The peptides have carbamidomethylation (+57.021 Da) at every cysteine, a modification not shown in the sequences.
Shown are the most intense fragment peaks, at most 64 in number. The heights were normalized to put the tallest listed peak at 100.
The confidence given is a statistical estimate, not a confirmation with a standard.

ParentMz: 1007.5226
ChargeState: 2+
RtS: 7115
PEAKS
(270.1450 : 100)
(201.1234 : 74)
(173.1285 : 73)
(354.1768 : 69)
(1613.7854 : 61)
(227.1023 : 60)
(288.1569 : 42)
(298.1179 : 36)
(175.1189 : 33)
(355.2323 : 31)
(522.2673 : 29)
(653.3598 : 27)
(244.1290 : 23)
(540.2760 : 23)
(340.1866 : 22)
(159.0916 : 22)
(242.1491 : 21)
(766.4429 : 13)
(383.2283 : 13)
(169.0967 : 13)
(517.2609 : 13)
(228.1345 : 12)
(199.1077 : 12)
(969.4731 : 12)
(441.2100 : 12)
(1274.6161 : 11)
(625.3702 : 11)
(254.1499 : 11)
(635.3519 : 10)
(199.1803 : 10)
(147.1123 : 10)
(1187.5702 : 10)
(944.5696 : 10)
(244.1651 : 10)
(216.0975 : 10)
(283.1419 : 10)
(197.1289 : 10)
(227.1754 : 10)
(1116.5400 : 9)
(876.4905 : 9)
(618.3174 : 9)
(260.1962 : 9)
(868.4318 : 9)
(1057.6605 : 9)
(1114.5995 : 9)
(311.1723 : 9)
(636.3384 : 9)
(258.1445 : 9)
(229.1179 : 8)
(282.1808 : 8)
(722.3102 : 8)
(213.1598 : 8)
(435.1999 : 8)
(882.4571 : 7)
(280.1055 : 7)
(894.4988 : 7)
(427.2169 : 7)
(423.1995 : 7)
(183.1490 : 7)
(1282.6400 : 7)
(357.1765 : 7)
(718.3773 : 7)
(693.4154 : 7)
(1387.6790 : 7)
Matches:
1. SISIPELSAFTLCFEATK (90%)
PTMs: only the fixed ones | Molecular formula: C91H144N20O29S | Share of listed intensity explained: 39% | Cleavages seen: 10 of 17 | Taxon: Homo sapiens | Order not shown by the fragments: S1-I2, P5-E6, L12-T17
Peak identities:
* 270.1450 = b3-H2O
* 201.1234 = b2
* 173.1285 = a2
* 1613.7854 = y14
* 288.1569 = b3
* 340.1866 = int(IPE)
* 383.2283 = b4-H2O
* 969.4731 = y8
* 1274.6161 = y11
* 147.1123 = y1
* 1187.5702 = y10
* 1116.5400 = y9
* 868.4318 = y7
* 427.2169 = int(SIPE)
* 1387.6790 = y12

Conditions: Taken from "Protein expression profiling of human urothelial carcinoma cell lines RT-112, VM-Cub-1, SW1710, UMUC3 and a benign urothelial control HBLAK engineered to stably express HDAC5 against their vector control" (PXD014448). Sample: Homo sapiens. Sample details: strain: SW1710; material: cultured cells; genotype: empty vector control; health: urothelial carcinoma; medium: DMEM GlutaMAX with 10% fetal calf serum. Protease: trypsin. Instrument: Q Exactive; fragmentation: HCD.